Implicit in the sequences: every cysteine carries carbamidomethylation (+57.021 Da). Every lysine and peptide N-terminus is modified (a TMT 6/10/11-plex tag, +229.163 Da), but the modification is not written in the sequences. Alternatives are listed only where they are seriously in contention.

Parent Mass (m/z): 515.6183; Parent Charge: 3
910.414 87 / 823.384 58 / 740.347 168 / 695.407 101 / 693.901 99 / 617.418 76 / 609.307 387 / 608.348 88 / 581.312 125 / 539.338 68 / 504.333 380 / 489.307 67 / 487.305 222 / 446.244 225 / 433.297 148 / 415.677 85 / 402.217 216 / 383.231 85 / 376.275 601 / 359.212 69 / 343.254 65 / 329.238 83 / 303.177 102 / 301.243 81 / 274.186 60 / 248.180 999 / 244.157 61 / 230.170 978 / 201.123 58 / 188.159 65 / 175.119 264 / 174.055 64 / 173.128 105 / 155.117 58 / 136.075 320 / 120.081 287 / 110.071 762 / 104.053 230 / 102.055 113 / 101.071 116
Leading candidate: ESYMTSLQK (0.99)
Modified residues: only the fixed ones | Calculated mass: 1543.8322 Da | Mass error: +0.6 ppm | Cleavages seen: 7 of 8 | Protein match: A-kinase anchor protein 9 (Akap9, Q70FJ1) | Precursor neutral mass: 1543.833 Da
Labelled peaks: y1 (376.275); y2 (504.333); y3 (617.418); b1 (359.212); b2 (446.244); b3 (609.307); b4 (740.347); y2-NH3 (487.305); y2-NH3 2+ (244.157); b5-H2O (823.384); b6-H2O (910.414); a3 (581.312); imm(Q) (101.071); imm(E) (102.055); imm(M) (104.053); imm(Y) (136.075); cleaved tag (230.170)

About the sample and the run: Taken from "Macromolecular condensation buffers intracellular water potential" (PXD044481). Sample organism: Mus musculus. Recorded for this sample: material: primary lung fibroblasts; tmt channels: control, hypoosmotic, hyperosmotic, low temperature, high temperature (duplicates) mixed in one run. Digestion was done with trypsin. Tandem mass spectra were obtained on Q Exactive by means of HCD fragmentation.